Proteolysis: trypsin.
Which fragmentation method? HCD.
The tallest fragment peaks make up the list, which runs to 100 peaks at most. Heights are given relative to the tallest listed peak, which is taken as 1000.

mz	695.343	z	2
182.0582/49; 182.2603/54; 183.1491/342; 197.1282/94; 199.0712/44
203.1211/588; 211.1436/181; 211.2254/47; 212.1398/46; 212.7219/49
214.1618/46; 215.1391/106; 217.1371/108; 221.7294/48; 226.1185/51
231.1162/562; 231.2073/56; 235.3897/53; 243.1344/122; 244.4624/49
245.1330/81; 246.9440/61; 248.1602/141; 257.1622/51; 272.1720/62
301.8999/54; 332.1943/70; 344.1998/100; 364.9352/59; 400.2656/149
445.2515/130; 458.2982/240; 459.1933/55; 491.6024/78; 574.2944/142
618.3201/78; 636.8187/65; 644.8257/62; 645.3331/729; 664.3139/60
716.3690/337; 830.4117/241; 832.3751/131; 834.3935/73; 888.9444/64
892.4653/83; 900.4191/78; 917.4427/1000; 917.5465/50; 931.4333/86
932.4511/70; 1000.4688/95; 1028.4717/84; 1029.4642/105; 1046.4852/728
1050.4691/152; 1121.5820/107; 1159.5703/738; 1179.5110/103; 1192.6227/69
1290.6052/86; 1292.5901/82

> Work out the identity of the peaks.
y9 (917.4427), y11 (1159.5703), y6 (645.3331), y10 (1046.4852), a2 (203.1211), b2 (231.1162), y7 (716.3690), y8 (830.4117), y5 (574.2944), y4 (445.2515), internal LE (243.1344), internal ML-CO (217.1371), internal LE-CO (215.1391), y10-NH3 (1029.4642), b3 (344.1998), y12 (1290.6052), y10-H2O (1028.4717), internal ML (245.1330), y9-NH3 (900.4191)

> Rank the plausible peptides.
VMLESNAAEQAAR (prob. 99%)

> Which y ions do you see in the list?
y4, y5, y6, y7, y8, y9, y10, y11 and y12.

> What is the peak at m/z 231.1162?
The peak at m/z 231.1162 is b2: the first 2 residues (VM), charge 1+.

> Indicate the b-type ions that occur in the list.
b2 and b3.

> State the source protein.
ATP synthase gamma chain (atpG, Q8KAW9), residues 234 to 246.